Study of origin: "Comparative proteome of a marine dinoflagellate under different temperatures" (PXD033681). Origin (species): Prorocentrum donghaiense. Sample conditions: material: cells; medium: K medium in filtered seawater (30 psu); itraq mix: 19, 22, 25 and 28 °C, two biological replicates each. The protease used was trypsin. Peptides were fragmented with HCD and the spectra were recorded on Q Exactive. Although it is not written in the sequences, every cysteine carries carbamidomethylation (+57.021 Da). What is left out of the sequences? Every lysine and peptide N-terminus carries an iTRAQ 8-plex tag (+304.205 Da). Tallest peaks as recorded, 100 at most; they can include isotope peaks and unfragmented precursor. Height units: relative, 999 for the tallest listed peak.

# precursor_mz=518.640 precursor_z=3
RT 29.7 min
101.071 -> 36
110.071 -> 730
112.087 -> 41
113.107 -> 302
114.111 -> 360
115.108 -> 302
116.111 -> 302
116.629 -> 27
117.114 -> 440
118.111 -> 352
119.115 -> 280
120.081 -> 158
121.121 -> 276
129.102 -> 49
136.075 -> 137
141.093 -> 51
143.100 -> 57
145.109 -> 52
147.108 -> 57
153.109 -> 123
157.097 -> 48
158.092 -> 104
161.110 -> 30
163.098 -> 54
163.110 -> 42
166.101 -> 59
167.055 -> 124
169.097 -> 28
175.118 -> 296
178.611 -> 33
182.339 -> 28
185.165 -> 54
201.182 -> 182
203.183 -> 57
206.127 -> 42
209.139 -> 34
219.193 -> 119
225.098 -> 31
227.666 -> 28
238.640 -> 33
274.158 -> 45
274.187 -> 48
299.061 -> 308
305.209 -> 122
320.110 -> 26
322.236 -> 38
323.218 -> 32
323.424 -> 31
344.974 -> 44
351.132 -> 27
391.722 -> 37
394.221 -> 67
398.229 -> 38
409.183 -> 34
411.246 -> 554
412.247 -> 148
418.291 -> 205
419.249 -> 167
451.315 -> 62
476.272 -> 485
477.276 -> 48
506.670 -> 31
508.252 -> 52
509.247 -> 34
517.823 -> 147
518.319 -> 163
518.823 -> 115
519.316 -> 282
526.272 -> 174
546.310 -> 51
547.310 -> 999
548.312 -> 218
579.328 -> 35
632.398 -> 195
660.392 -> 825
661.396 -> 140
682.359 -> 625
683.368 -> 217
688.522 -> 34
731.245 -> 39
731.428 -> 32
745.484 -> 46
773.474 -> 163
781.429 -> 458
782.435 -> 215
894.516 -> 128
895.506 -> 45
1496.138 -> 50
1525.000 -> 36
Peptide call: NGALLVGVDHVR - 99%
PTMs: only the fixed ones | Elemental formula: C61[13C]7H116N21[15N]O19 | Monoisotopic mass: 1552.8992 Da | Share of listed intensity explained: 74% | Bond coverage: 10 of 11 | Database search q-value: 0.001 | Observed mass: 1552.898 Da | Stretches of unproven order: G7-V8
Peak annotations: 110.071 (immonium H), 112.087 (immonium R-NH3), 113.107 (reporter ion), 114.111 (reporter ion), 115.108 (reporter ion), 116.111 (reporter ion), 117.114 (reporter ion), 118.111 (reporter ion), 119.115 (reporter ion), 121.121 (reporter ion), 129.102 (internal-VG-CO), 157.097 (internal-VG), 158.092 (y(1)-NH3), 175.118 (y(1)), 206.127 (y(3)++), 274.187 (y(2)), 305.209 (cleaved tag), 394.221 (y(3)-NH3), 409.183 (internal-GVDH), 411.246 (y(3)), 412.247 (y(3) iso1), 419.249 (b(1)), 476.272 (b(2)), 477.276 (b(2) iso1), 508.252 (y(4)-H2O), 509.247 (y(4)-NH3), 526.272 (y(4)), 547.310 (b(3)), 548.312 (b(3) iso1), 632.398 (a(4)), 660.392 (b(4)), 661.396 (b(4) iso1), 682.359 (y(6)), 683.368 (y(6) iso1), 745.484 (a(5)), 773.474 (b(5)), 781.429 (y(7)), 782.435 (y(7) iso1), 894.516 (y(8))